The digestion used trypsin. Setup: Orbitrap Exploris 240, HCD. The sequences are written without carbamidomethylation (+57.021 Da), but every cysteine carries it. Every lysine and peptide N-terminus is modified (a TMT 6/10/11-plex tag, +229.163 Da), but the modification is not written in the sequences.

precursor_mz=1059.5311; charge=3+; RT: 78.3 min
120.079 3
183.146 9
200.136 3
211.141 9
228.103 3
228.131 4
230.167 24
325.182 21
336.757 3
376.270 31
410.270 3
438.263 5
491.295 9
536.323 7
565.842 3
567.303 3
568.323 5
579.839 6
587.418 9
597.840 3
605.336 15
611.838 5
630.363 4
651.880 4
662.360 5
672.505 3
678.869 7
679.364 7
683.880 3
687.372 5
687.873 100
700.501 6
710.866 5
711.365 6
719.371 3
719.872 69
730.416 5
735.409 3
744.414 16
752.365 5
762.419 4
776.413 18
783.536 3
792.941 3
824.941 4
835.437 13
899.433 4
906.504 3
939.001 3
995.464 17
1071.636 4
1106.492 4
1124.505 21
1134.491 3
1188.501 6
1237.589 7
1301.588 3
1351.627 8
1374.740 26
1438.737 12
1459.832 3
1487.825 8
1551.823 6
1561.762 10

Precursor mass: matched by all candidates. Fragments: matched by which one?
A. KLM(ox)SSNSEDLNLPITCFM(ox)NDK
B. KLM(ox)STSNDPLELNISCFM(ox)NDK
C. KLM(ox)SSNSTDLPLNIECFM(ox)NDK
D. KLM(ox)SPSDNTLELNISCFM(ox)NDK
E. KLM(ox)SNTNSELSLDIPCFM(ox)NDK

KLM(ox)SSNSTDLPLNIECFM(ox)NDK, choice C. b and y ions matched to peaks: 8 for A, 6 for B, 16 for C, 6 for D and 6 for E.

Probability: 99%
Fragment ions:
imm F: 120.079
whole tag: 230.167
internal PLN: 325.182
y1: 376.270
internal LPLN: 438.263
y2: 491.295
internal PLNIE: 567.303
b6++: 568.323
b1: 587.418
y3: 605.336
b7++: 611.838
b8++: 662.360
a2: 672.505
b2: 700.501
b9-H2O++: 710.866
b9-NH3++: 711.365
b9++: 719.872
y4: 752.365
b10++: 776.413
b3-CH4SO: 783.536
b11++: 824.941
y5-CH4SO: 835.437
y5: 899.433
y6-CH4SO: 995.464
b6-CH4SO: 1071.636
y7-CH4SO: 1124.505
y7: 1188.501
y8-CH4SO: 1237.589
y8: 1301.588
y9-CH4SO: 1351.627
b9-CH4SO: 1374.740
b9: 1438.737
b10-CH4SO: 1487.825
b10: 1551.823
y11-CH4SO: 1561.762